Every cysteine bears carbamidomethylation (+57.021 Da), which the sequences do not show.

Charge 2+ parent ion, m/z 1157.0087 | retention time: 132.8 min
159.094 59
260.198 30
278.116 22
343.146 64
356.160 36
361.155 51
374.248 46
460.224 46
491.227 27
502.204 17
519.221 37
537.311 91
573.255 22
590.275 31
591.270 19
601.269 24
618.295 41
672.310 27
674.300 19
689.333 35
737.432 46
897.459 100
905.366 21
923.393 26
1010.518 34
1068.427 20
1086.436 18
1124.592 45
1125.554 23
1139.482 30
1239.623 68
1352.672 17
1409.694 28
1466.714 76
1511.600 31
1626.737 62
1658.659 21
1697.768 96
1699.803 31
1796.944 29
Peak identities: nothing assigned
Candidate sequences:
1. NTLSLMHSCGMYDFSGQFAF (prob. 30%)
Measured neutral mass: 2312.003 Da

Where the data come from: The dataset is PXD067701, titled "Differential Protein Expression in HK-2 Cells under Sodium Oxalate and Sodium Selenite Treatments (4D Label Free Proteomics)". Sample species: Homo sapiens. Urea lysis, FASP trypsin digestion; nanoLC (EASY nLC 1200, 30 cm C18, 150 min gradient) on Q Exactive HF-X, data-dependent acquisition, HCD top 60. Conditions of this sample: strain: HK-2; material: cells. Proteins were proteolysed with trypsin. Peptide fragmentation: HCD.